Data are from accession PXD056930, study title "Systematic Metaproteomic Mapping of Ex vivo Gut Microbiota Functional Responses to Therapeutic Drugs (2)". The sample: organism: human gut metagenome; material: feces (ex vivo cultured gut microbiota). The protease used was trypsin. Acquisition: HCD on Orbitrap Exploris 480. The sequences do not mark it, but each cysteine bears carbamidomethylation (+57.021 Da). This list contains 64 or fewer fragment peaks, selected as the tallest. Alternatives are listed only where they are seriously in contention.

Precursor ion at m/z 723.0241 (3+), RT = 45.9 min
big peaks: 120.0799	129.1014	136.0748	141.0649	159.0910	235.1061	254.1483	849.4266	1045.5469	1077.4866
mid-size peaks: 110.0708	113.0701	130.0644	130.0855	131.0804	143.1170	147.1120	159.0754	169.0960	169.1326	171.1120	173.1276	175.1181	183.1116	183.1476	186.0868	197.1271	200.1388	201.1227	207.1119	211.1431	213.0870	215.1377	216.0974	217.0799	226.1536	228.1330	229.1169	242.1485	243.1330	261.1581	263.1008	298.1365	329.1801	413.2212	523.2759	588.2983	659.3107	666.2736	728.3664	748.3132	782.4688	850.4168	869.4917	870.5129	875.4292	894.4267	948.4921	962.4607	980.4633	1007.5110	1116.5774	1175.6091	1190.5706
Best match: DFTDSTVVWAPVSTQLDSAK
Confidence: 0.90
PTMs: none | Elemental formula: C96H147N23O34 | Precursor mass error: +1.1 ppm | Explained intensity: 33% | Bonds covered: 6 of 19 | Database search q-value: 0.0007 | Neutral mass: 2166.050 Da | Order not fixed by the main ion series: D1-F2, T3-W9, S13-A19
Fragment assignments:
| m/z | ion |
|---|---|
| 120.0799 | imm. F |
| 129.1014 | y1-H2O |
| 130.0855 | y1-NH3 |
| 147.1120 | y1 |
| 159.0910 | imm. W |
| 200.1388 | y2-H2O |
| 201.1227 | y2-NH3 |
| 235.1061 | a2 |
| 263.1008 | b2 |
| 523.2759 | y10 2+ |
| 748.3132 | b7-H2O |
| 849.4266 | y8 |
| 948.4921 | y9 |
| 1045.5469 | y10 |
| 1116.5774 | y11 |